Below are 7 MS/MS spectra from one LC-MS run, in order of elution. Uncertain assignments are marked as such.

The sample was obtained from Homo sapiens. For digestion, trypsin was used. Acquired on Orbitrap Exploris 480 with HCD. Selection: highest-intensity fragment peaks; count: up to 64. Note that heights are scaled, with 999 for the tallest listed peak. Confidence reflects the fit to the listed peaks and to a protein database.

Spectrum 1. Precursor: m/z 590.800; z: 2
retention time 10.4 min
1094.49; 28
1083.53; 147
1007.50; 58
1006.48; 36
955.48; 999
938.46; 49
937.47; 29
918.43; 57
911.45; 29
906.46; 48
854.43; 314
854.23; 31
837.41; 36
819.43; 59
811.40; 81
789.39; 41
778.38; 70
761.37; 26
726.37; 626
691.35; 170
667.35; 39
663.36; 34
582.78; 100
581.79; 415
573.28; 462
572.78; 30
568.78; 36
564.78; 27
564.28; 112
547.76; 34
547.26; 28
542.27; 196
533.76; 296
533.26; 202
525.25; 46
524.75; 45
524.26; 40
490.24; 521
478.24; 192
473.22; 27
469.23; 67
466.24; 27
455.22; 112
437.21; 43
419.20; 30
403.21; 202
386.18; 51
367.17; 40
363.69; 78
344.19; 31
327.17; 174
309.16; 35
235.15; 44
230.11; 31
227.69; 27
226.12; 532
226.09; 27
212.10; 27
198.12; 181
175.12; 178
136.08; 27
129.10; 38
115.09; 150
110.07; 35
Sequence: PQTQHVSPMR
Estimated probability: 99%
Competing matches: none
Identified fragments: 175.12 is y1; 403.21 is y3; 490.24 is y4; 726.37 is y6; 363.69 is y6++; 854.43 is y7; 955.48 is y8; 478.24 is y8++; 1083.53 is y9; 542.27 is y9++; 226.12 is b2; 327.17 is b3; 455.22 is b4; 691.35 is b6; 778.38 is b7; 1006.48 is b9; 386.18 is y3-NH3; 473.22 is y4-NH3; 419.20 is y7-NH3++; 937.47 is y8-H2O; 469.23 is y8-H2O++; 533.26 is y9-H2O++; 533.76 is y9-NH3++; 309.16 is b3-H2O; 437.21 is b4-H2O; 198.12 is a2; 663.36 is a6; 581.79 is prec-H2O++; 212.10 is internal QT-H2O; 230.11 is internal QT; 367.17 is internal TQH; 466.24 is internal TQHV; 110.07 is H immonium

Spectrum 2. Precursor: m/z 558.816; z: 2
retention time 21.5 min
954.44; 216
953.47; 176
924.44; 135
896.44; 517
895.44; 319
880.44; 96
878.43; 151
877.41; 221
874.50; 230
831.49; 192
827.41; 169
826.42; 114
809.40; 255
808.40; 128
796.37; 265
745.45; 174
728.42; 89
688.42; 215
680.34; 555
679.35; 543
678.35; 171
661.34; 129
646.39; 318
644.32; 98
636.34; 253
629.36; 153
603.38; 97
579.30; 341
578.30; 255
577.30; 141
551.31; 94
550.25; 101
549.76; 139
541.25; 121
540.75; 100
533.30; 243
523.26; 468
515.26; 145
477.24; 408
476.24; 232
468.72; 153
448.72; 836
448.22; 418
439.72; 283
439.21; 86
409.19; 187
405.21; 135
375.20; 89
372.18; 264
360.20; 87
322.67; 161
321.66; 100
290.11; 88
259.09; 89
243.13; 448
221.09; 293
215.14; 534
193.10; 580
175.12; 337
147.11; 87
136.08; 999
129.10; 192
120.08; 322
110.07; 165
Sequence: LEEVLTNK(carb)K
Estimated probability: 90%
Competing matches: none
Identified fragments: 147.11 is y1; 533.30 is y4; 646.39 is y5; 745.45 is y6; 874.50 is y7; 243.13 is b2; 372.18 is b3; 129.10 is y1-H2O; 629.36 is y5-NH3; 477.24 is b8-NH3++; 215.14 is a2

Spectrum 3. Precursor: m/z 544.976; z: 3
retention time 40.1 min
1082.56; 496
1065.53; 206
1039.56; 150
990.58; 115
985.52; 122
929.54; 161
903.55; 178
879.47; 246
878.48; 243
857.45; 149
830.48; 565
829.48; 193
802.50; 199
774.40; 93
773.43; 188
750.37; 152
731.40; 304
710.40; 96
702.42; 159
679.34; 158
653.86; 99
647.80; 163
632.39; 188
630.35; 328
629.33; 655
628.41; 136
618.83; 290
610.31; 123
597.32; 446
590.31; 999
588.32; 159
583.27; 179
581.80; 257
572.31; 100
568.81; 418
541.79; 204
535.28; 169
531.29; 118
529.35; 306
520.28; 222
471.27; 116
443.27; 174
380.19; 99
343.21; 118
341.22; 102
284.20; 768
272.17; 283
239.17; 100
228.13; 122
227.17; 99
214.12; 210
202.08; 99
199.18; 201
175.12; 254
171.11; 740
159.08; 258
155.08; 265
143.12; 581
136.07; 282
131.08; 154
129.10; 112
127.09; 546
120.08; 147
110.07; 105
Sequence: AVLLGPPGAGK(carb)GTQAPR
Estimated probability: 80%
Competing matches: none of these, probability 20%
Identified fragments: 175.12 is y1; 272.17 is y2; 343.21 is y3; 471.27 is y4; 572.31 is y5; 629.33 is y6; 857.45 is y8; 985.52 is y10; 1082.56 is y11; 541.79 is y11++; 590.31 is y12++; 618.83 is y13++; 171.11 is b2; 284.20 is b3; 1065.53 is y11-NH3; 581.80 is y12-NH3++; 610.31 is y13-NH3++; 143.12 is a2; 127.09 is internal GP-CO; 131.08 is internal GT-CO; 155.08 is internal GP; 159.08 is internal GT; 199.18 is internal LL-CO; 227.17 is internal LL; 380.19 is internal PPGAG

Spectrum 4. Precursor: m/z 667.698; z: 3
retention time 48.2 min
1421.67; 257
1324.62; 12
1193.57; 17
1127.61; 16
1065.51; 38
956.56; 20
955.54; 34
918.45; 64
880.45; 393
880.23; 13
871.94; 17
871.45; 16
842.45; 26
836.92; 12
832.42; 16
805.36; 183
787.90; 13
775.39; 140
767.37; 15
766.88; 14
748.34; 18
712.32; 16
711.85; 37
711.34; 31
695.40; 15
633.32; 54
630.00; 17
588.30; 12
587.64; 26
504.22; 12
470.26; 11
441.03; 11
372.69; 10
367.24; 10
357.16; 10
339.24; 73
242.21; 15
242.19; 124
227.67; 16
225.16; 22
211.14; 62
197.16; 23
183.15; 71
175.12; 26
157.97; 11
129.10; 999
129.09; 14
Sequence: LKPIKPMQFLGDEETVR
Estimated probability: 99%
Competing matches: none
Identified fragments: 175.12 is y1; 633.32 is y5; 748.34 is y6; 805.36 is y7; 918.45 is y8; 1065.51 is y9; 1193.57 is y10; 1324.62 is y11; 1421.67 is y12; 711.34 is y12++; 775.39 is y13++; 880.45 is y15++; 630.00 is y16+++; 242.19 is b2; 339.24 is b3; 871.45 is y15-H2O++; 871.94 is y15-NH3++; 225.16 is b2-NH3; 183.15 is internal PI-CO; 211.14 is internal PI; 357.16 is internal PMQ; 711.85 is y12++ M+1

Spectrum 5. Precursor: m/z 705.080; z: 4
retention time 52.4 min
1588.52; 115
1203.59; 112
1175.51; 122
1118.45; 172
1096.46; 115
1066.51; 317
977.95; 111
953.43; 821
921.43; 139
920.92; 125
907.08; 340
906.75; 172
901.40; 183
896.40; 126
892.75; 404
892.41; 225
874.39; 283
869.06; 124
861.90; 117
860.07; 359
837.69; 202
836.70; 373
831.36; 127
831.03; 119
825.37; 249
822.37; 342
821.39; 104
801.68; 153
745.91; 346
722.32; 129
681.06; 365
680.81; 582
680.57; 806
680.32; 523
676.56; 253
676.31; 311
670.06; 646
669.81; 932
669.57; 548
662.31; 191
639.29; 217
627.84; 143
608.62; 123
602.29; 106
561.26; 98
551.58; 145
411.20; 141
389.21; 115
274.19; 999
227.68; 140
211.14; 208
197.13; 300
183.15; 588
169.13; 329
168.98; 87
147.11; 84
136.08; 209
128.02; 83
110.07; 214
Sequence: VPIMENHIC(cam)DAK(carb)YHLGAYTGDDVR
Estimated probability: 75%
Competing matches: none of these, probability 25%
Identified fragments: 274.19 is y2; 389.21 is y3; 561.26 is y5; 662.31 is y6; 825.37 is y7; 896.40 is y8; 953.43 is y9; 1066.51 is y10; 1203.59 is y11; 602.29 is y11++; 836.70 is y21+++; 874.39 is y22+++; 906.75 is y23+++; 197.13 is b2; 821.39 is b7; 411.20 is b7++; 169.13 is a2; 110.07 is H immonium; 136.08 is Y immonium; 907.08 is y23+++ M+1

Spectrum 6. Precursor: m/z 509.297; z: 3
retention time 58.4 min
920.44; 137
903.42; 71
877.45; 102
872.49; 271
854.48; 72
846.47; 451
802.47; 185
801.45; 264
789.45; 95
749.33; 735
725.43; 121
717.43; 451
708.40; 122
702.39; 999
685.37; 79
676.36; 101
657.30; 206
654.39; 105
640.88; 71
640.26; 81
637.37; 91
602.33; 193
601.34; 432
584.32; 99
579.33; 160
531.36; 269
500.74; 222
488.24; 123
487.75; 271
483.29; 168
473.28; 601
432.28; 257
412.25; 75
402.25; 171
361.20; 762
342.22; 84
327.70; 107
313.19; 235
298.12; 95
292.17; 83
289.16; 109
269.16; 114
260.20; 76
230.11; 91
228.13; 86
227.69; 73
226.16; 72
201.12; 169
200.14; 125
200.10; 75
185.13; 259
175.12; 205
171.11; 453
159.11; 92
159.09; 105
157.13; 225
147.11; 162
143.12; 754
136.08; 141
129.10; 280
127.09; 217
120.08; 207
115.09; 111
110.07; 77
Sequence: unassigned

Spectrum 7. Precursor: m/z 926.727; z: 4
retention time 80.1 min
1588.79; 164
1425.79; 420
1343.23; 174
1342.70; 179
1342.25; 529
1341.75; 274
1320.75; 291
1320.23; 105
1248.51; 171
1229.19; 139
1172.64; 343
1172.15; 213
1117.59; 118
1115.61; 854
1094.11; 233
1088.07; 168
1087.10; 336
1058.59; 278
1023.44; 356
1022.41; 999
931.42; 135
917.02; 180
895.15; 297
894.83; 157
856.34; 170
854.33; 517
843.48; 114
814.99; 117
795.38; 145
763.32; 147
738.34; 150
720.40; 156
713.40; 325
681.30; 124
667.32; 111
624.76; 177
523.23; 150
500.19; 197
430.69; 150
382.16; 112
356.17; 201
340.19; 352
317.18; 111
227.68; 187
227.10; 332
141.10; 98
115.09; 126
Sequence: THTC(cam)PPC(cam)PAPELLGGPSVFLFPPK(carb)PKDTLMISR
Estimated probability: 20%
Competing matches: THTC(cam)PPC(cam)PAPELLGGPSVFLFPPKPK(carb)DTLMISR, probability 15%; none of these, probability 65%
Identified fragments, assuming the first: 720.40 is y6; 1425.79 is y12; 713.40 is y12++; 843.48 is y14++; 917.02 is y15++; 1058.59 is y18++; 1087.10 is y19++; 1115.61 is y20++; 1172.15 is y21++; 1341.75 is y24++; 894.83 is y24+++; 500.19 is b4; 854.33 is b7; 1022.41 is b9; 1248.51 is b11; 624.76 is b11++; 681.30 is b12++; 227.10 is internal PE; 340.19 is internal PEL; 523.23 is internal PPC(cam)PA; 1172.64 is y21++ M+1; 1342.25 is y24++ M+1